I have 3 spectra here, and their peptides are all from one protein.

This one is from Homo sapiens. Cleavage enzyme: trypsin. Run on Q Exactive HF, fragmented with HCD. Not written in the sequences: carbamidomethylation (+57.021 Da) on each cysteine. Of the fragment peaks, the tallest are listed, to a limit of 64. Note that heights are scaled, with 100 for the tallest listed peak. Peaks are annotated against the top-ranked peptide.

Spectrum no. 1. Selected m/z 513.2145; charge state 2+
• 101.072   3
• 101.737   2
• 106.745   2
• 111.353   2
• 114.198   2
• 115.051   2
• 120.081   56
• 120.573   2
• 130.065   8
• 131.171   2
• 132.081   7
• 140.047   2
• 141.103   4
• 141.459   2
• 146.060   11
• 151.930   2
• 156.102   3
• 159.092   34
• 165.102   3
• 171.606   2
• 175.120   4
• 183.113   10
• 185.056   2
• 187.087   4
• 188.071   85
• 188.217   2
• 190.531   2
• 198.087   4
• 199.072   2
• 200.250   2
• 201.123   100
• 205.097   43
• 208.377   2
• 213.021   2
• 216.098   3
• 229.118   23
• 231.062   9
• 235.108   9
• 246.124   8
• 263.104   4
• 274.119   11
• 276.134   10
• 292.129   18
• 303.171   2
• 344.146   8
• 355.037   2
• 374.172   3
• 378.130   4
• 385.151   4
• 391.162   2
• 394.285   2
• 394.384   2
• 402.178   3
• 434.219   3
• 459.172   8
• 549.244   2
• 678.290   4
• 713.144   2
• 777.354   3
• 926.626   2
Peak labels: 205.097 is y(1)+ +W | 292.129 is y(2)+ +S | 229.118 is b(2)+ +DL | 344.146 is b(3)+ +D | 459.172 is b(4)+ +D | 187.087 is y(1)-H2O+ | 274.119 is y(2)-H2O+ | 402.178 is y(3)-H2O+ | 549.244 is y(4)-H2O+ | 201.123 is a(2)+ | 198.087 is internal-QS-H2O | 216.098 is internal-QS | 231.062 is internal-DD | 235.108 is internal-DF-CO | 263.104 is internal-DF | 276.134 is internal-FQ | 378.130 is internal-DDF | 391.162 is internal-DFQ | 101.072 is immonium Q | 120.081 is immonium F | 159.092 is immonium W
Best match: DLDDFQSW (98%)

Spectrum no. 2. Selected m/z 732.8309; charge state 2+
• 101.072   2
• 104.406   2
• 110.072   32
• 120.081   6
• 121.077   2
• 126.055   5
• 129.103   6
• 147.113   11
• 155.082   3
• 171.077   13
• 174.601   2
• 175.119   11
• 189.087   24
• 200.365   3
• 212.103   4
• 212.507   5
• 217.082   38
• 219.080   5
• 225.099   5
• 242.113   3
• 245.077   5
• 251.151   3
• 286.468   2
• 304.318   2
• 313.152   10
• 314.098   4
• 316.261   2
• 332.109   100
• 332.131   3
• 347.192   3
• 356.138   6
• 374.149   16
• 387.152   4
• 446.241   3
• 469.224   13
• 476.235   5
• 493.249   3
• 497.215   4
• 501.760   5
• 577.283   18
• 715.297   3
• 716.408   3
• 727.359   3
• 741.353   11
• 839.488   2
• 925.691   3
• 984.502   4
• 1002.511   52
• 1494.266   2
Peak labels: 147.113 is y(1)+ +K | 347.192 is y(3)+ +AE | 476.235 is y(4)+ +E | 577.283 is y(5)+ +T | 1002.511 is y(9)+ | 501.760 is y(9)++ | 217.082 is b(2)+ +SE | 332.109 is b(3)+ +D | 129.103 is y(1)-H2O+ | 984.502 is y(9)-H2O+ | 493.249 is y(9)-NH3++ | 314.098 is b(3)-H2O+ | 189.087 is a(2)+ | 212.103 is internal-PN | 245.077 is internal-ED | 313.152 is internal-PNT
Best match: SEDMPNTLTEAEK (99%)

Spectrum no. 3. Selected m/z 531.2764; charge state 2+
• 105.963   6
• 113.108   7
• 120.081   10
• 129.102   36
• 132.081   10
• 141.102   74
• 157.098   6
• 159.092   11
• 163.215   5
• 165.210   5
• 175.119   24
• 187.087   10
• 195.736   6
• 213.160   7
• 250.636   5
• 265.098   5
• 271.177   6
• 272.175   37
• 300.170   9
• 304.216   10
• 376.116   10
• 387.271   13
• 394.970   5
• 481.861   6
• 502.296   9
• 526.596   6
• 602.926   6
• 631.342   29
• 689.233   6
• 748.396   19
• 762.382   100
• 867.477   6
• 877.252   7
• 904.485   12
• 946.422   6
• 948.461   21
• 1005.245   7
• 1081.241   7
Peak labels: 175.119 is y(1)+ +R | 387.271 is y(3)+ +VI | 502.296 is y(4)+ +D | 631.342 is y(5)+ +E | 762.382 is y(6)+ +M | 948.461 is y(7)+ +W | 300.170 is b(2)+ +LW | 271.177 is y(2)-NH3+ | 272.175 is a(2)+ | 213.160 is internal-VI | 376.116 is internal-MED | 159.092 is immonium W
Best match: LWMEDVIR (99%)

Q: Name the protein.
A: Spectrin beta chain, non-erythrocytic 1 (SPTBN1, Q01082).